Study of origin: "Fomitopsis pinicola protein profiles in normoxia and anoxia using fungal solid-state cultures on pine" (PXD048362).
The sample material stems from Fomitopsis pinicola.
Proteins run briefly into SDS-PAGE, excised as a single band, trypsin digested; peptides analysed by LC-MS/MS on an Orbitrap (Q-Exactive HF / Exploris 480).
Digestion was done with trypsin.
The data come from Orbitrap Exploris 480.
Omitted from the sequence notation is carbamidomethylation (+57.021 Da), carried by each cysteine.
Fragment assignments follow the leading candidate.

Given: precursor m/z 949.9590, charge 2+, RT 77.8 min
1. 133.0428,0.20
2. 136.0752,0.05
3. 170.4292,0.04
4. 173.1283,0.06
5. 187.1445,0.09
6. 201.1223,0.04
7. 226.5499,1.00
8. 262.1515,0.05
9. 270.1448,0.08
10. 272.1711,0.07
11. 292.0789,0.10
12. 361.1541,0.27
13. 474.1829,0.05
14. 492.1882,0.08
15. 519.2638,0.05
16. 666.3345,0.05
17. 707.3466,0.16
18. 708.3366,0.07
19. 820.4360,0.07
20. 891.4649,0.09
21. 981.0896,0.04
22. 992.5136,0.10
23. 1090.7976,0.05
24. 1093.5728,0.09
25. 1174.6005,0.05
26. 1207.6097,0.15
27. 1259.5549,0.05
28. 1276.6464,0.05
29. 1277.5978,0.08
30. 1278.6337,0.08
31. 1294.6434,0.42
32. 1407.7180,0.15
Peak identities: Imm-C(cam) = 133.0428 | a2 = 173.1283 | b2 = 201.1223 | y2 = 262.1515 | int(CM) = 292.0789 | b3 = 361.1541 | b4-18 = 474.1829 | b4 = 492.1882 | y4 = 519.2638 | y6 = 707.3466 | y7 = 820.4360 | y8 = 891.4649 | y9 = 992.5136 | y10 = 1093.5728 | y11 = 1207.6097 | y12-18 = 1276.6464 | y12-17 = 1277.5978 | y12 = 1294.6434 | y13 = 1407.7180
Assignment: SLCMLSNTTAISTAWSR
Assignment confidence: very high
Alternatives: none
Formula: C79H131N23O27S2
Monoisotopic mass: 1897.9026 Da
Bond coverage: 12 of 16
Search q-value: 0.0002
Measured neutral mass: 1897.903 Da